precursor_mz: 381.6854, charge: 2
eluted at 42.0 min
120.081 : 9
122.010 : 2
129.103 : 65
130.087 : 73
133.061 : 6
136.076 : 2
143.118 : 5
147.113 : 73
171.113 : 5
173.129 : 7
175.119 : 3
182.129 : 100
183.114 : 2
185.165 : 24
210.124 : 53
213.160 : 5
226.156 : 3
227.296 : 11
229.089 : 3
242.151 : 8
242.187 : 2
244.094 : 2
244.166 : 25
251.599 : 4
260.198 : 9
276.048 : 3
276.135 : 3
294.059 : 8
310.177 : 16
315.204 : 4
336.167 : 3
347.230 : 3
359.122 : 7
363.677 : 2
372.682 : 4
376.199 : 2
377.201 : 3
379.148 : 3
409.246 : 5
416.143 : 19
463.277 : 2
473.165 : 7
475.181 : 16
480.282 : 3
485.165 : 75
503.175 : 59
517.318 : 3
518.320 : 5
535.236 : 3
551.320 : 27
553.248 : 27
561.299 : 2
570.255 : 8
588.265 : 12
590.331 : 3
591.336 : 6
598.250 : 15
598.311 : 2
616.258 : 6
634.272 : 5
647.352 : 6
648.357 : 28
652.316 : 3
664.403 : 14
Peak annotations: 147.11 y1 +K, 260.20 y2 +I, 347.23 y3 +S, 244.09 b2 +NE, 359.12 b3 +D, 416.14 b4 +G, 503.18 b5 +S, 616.26 b6 +I, 129.10 y1-H2O, 130.09 y1-NH3, 242.19 y2-H2O, 485.17 b5-H2O, 598.25 b6-H2O, 475.18 a5, 588.27 a6, 372.68 precursor-H2O++
Rank 1: NEDGSIK
Assignment confidence: 45%
Runners-up: DANDSLK (35%); other (20%)
Another sequence also explains some of the peaks.
Neutral mass: 761.356 Da

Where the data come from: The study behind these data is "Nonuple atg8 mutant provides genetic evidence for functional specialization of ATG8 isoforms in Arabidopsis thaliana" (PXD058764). The analysed material came from Arabidopsis thaliana. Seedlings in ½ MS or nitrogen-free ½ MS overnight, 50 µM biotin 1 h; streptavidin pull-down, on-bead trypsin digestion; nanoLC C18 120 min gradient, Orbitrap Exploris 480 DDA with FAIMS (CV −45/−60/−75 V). Sample conditions: strain: Col-0; material: seedlings, 7-day-old; extract: streptavidin pull-down of biotinylated proteins, on-bead trypsin digest. Proteolytic enzyme: trypsin. How were the spectra acquired? On Orbitrap Exploris 480, using HCD.